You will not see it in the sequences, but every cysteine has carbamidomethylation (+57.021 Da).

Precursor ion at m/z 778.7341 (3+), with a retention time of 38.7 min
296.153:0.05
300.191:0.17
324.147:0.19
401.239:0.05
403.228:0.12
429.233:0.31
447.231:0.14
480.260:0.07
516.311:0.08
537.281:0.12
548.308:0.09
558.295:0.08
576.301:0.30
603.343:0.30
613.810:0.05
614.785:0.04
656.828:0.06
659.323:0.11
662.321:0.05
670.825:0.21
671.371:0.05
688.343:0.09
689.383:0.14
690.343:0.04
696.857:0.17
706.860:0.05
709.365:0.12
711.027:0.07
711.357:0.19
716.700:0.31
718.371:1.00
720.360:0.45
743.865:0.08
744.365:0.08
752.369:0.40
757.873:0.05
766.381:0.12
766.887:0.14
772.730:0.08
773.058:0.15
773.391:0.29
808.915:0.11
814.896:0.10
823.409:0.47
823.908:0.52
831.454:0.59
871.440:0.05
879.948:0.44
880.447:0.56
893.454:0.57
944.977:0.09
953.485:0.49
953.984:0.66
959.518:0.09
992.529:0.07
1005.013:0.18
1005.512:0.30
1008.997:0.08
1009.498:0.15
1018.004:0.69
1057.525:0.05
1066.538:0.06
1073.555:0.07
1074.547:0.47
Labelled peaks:
b3 300.191
a4 401.239
y3 403.228
b4 429.233
y8^2 480.260
y4 516.311
y9^2 537.281
a5 548.308
b5-18 558.295
b5 576.301
y5 603.343
b6-18 671.371
b12^2 688.343
b6 689.383
y12^2 709.365
y18^3 716.700
y6 718.371
b13-17^2 743.865
b13-17^2+i 744.365
b13^2 752.369
y13-17^2 757.873
y13^2 766.381
y13^2+i 766.887
prec-18^3 772.730
prec-17^3 773.058
prec-17^3+i 773.391
b14^2 808.915
y14-17^2 814.896
y14^2 823.409
y14^2+i 823.908
y7 831.454
y15-17^2 871.440
y15^2 879.948
y15^2+i 880.447
y16-17^2 944.977
y16^2 953.485
y16^2+i 953.984
y8 959.518
y17-18^2 1008.997
y17-17^2 1009.498
y17^2 1018.004
y9 1073.555
y18^2 1074.547
Sequence: SVIEFLNNKSENQIDSLEVR, confident, 99%
PTMs: none; Molecular formula: C100H164N28O36; Theoretical neutral mass: 2333.1863 Da; Precursor mass error: -2.5 ppm; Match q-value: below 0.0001

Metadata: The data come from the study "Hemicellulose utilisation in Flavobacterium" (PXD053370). The sample material stems from Flavobacterium sp. F52. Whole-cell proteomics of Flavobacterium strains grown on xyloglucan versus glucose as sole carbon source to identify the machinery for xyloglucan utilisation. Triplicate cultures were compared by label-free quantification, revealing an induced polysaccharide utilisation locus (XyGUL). Sample details: strain: DSM2064 (UW101); material: whole cells; medium: minimal A medium with glucose. The digesting enzyme was trypsin. The instrument was Orbitrap Fusion.